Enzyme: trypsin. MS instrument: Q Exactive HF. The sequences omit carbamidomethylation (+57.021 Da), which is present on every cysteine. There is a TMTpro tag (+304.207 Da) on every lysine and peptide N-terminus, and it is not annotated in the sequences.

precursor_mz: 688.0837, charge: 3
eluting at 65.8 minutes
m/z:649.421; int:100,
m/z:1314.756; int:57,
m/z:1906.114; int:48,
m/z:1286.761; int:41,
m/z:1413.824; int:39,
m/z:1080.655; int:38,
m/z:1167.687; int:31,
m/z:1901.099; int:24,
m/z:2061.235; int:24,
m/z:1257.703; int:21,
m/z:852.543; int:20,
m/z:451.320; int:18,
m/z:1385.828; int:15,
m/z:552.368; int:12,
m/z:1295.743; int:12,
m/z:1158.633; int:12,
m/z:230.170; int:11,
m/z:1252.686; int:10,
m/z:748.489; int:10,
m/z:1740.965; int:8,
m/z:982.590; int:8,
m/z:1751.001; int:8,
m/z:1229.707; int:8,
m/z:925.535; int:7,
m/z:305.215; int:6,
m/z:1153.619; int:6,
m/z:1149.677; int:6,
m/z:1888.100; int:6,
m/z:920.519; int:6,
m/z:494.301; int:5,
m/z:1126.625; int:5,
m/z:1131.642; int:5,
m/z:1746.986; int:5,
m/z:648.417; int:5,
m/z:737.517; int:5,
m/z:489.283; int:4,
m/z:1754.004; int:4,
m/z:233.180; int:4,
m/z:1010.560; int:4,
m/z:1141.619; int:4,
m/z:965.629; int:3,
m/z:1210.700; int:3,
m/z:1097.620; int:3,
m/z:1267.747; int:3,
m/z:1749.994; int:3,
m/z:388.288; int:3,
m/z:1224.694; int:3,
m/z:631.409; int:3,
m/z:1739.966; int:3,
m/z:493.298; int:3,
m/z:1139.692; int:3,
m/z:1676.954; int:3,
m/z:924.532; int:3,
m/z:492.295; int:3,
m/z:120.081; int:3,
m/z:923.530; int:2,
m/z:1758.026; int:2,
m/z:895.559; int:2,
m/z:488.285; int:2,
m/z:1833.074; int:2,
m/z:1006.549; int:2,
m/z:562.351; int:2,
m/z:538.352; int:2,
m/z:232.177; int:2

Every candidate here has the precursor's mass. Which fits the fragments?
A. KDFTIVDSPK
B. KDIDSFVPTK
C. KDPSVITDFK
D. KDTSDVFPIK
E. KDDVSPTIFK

B. For the b and y ions, the match counts are 4 for A, 15 for B, 4 for C, 4 for D and 4 for E.

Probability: 0.99
Annotation: 120.081 [imm(F)], 305.215 [tag ion], 451.320 [y1], 552.368 [y2], 631.409 [y3-H2O], 649.421 [y3], 737.517 [b1], 748.489 [y4], 852.543 [b2], 895.559 [y5], 965.629 [b3], 982.590 [y6], 1080.655 [b4], 1097.620 [y7], 1139.692 [a5], 1149.677 [b5-H2O], 1167.687 [b5], 1210.700 [y8], 1286.761 [a6], 1314.756 [b6], 1385.828 [a7], 1413.824 [b7]